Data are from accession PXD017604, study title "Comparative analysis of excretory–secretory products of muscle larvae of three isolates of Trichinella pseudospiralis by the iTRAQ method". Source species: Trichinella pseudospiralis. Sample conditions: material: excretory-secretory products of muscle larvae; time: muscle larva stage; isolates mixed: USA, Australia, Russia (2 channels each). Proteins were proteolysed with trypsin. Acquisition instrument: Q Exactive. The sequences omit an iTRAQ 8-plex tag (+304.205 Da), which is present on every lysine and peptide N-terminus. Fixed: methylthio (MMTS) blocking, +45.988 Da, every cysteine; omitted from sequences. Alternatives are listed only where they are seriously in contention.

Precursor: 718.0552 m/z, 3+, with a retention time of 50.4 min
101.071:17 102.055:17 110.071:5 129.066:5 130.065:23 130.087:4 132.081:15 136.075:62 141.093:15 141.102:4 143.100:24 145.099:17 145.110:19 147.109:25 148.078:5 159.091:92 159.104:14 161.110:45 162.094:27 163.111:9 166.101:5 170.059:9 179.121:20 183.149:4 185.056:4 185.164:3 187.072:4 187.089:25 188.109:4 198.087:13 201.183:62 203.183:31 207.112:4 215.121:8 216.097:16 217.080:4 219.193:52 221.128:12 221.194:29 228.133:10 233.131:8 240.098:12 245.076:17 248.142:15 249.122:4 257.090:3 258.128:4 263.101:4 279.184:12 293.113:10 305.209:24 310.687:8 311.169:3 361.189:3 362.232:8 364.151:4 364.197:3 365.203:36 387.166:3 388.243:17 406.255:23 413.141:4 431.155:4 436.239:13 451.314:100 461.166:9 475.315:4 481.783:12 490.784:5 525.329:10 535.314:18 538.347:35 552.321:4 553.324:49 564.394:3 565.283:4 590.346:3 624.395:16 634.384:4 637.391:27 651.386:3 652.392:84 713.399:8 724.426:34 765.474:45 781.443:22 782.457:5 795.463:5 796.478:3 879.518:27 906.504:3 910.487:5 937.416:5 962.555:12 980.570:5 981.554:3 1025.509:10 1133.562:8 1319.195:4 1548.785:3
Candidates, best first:
1. TFVLNTFDEGSWK (0.99)
Calculated mass: 2151.1462 Da; Observed mass: 2151.144 Da; Residues whose order the peaks leave open: none
Fragment annotation:
ion	m/z
y1	451.31
imm(W)	159.09
b3	652.39
b2	553.32
b4	765.47
y3	724.43
b5	879.52
y2	637.39
whole tag	305.21
b1	406.26
y4	781.44
b2-H2O	535.31
imm(E)	102.06
a3	624.40
b6-H2O	962.56
a2	525.33
y6	1025.51
y2-NH3^2	310.69
b6	980.57
y5	910.49
b3-H2O	634.38